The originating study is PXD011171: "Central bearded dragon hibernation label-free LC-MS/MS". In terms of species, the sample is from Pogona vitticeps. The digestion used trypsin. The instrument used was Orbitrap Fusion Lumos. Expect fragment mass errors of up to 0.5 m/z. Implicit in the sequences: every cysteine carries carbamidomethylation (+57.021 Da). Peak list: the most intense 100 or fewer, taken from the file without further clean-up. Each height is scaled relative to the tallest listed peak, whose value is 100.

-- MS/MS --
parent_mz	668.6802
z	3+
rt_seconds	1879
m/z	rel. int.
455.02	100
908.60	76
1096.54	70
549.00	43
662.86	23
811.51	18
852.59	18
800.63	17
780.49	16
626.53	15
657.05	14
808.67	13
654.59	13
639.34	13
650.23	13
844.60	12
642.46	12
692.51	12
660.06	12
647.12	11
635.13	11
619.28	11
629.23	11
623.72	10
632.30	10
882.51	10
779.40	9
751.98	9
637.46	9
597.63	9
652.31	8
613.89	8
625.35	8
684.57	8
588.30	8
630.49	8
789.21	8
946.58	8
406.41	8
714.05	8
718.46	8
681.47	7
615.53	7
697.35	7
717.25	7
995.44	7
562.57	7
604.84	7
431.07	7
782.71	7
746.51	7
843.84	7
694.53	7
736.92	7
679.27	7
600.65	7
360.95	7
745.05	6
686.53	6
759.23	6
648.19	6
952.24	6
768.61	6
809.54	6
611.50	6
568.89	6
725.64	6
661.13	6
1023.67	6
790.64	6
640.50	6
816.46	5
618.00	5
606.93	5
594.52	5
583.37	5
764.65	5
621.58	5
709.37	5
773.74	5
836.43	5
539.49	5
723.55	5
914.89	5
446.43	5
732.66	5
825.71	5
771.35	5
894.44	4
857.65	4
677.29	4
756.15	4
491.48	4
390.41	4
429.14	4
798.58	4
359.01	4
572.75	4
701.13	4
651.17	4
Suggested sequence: TSESPSRHVDPPVQRSPK, 99%
Mods: none
Elemental formula: C84H138N28O29
Calculated monoisotopic mass: 2003.0185 Da
Explained intensity: 38%
Bonds covered: 8 of 17
Organism: Pogona vitticeps
Order taken from the database: S2-S4, S6-H8, P12-V13, Q14-K18
Ions assigned: y(8)(2+) (455.02), b(10)(2+) (549.00), b(11)(2+) (597.63), y(5) (615.53), y(17)(3+) (635.13), precursor-18(3+) (662.86), y(13)(2+) (751.98), y(14)(2+) (800.63), y(7) (811.51), b(8) (882.51), y(8) (908.60), y(9) (1023.67), b(10) (1096.54)